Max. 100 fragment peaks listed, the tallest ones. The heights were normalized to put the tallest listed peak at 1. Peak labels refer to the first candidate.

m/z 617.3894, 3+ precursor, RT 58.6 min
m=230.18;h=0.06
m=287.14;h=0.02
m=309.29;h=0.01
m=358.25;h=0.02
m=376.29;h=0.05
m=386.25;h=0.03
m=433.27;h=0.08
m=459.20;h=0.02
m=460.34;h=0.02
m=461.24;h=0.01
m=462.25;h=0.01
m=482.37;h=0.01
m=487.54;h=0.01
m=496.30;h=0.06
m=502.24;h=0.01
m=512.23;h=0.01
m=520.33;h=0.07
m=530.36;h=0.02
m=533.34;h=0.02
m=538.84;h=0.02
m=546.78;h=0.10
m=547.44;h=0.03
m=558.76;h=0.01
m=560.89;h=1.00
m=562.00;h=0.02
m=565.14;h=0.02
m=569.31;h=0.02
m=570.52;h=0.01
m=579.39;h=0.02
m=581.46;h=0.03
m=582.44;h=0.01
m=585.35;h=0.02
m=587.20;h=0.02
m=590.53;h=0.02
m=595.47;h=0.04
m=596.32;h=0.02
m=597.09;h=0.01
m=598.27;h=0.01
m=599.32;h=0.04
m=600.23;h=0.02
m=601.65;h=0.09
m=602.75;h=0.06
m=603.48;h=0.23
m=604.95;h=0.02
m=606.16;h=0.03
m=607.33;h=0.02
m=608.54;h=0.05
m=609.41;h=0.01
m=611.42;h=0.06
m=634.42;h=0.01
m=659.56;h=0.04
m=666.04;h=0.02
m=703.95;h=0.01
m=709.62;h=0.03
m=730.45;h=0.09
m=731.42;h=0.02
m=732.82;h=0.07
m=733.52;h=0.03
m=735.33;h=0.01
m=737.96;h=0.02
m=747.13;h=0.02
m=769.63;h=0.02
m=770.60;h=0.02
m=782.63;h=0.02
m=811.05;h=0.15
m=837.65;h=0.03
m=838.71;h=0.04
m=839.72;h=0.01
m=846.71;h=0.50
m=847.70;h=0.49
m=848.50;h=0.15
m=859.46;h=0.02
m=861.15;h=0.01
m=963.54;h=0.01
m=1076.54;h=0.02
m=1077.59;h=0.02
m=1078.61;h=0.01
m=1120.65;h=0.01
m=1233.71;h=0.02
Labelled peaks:
560.89,b6^2
730.45,y5
433.27,y2
520.33,y3
732.82,y9^2
496.30,b5^2
611.42,precursor-H2O^3
376.29,y1
608.54,b7-H2O^2
599.32,y4-H2O
659.56,y8^2
709.62,b9^2
386.25,b2
782.63,y10^2
731.42,y5 M+1
600.23,y4-H2O M+1
Match: [TMT6plex]-GVFTK[TMT6plex]ELPSGK[TMT6plex] - confident
Calculated mass: 1849.1282 Da; Precursor mass error: +9.8 ppm; Bond coverage: 8 of 10; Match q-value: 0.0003; Precursor neutral mass: 1849.146 Da

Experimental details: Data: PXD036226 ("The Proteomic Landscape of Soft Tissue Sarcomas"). The material is from Homo sapiens. Cleavage enzyme: trypsin. Fragment spectra were generated by CID and measured on Orbitrap Fusion Lumos. Fragment masses are of low resolution, good to about 0.5 m/z.